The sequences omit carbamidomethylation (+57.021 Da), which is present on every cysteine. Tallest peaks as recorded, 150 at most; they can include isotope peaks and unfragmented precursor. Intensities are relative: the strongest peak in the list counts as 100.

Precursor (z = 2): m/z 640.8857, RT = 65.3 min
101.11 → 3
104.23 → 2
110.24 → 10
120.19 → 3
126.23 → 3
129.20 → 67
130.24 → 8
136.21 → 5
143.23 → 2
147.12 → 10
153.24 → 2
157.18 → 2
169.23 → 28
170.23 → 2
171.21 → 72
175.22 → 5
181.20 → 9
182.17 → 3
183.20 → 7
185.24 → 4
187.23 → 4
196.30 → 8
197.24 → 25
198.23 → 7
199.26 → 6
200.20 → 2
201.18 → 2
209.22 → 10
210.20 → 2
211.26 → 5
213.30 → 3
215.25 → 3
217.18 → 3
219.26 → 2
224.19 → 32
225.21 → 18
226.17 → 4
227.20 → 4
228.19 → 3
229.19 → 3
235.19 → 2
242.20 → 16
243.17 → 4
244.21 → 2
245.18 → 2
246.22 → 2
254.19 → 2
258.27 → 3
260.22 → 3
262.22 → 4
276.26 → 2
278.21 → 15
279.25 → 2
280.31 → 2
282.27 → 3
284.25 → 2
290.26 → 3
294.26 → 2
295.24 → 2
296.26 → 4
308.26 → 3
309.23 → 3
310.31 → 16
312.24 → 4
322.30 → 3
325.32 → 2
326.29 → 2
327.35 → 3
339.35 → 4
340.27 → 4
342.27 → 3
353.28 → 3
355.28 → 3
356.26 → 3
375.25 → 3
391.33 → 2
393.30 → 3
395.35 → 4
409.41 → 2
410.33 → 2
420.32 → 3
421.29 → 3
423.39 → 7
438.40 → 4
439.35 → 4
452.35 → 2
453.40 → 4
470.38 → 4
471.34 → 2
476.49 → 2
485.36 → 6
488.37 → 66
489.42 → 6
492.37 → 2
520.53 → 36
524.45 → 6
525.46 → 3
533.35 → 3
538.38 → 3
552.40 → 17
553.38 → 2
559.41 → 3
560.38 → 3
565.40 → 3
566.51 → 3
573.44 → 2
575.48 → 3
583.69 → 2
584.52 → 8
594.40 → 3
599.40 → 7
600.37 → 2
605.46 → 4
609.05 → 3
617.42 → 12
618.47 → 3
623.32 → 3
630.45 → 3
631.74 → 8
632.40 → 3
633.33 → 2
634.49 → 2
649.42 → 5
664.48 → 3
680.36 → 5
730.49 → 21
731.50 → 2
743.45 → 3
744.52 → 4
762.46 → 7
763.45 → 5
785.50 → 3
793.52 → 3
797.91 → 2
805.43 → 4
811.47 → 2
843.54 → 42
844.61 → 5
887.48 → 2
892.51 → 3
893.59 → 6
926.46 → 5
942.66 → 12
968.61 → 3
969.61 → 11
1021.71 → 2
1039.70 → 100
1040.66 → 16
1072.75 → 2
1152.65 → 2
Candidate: (+42.01)-AKPVLLEPIMK (45%); AK(+42.01)PVLLEPIMK (35%)
Too few site-determining ions to place the modification firmly.
Neutral mass: 1279.757 Da
What each peak is, taking the likeliest candidate: 129.20 = y1-H2O, 147.12 = y1, 224.19 = b2-H2O, 242.20 = b2, 260.22 = y2-H2O, 278.21 = y2, 322.30 = b3-NH3, 339.35 = b3, 391.33 = y3, 420.32 = b4-H2O, 421.29 = b4-NH3, 438.40 = b4, 470.38 = y4-H2O, 488.37 = y4, 489.42 = y4 13C, 520.53 = y9^2, 584.52 = y10^2, 599.40 = y5-H2O, 617.42 = y5, 618.47 = y5 13C, 664.48 = b6, 730.49 = y6, 731.50 = y6 13C, 793.52 = b7, 843.54 = y7, 844.61 = y7 13C, 942.66 = y8, 1021.71 = y9-H2O, 1039.70 = y9, 1040.66 = y9 13C

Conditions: The sample: organism: Salmonella enterica serovar Typhimurium; material: cells; medium: M9CA medium with glucose. Enzyme: trypsin. The mass spectrometer was Orbitrap Fusion Lumos. Expect fragment mass errors of up to 0.5 m/z.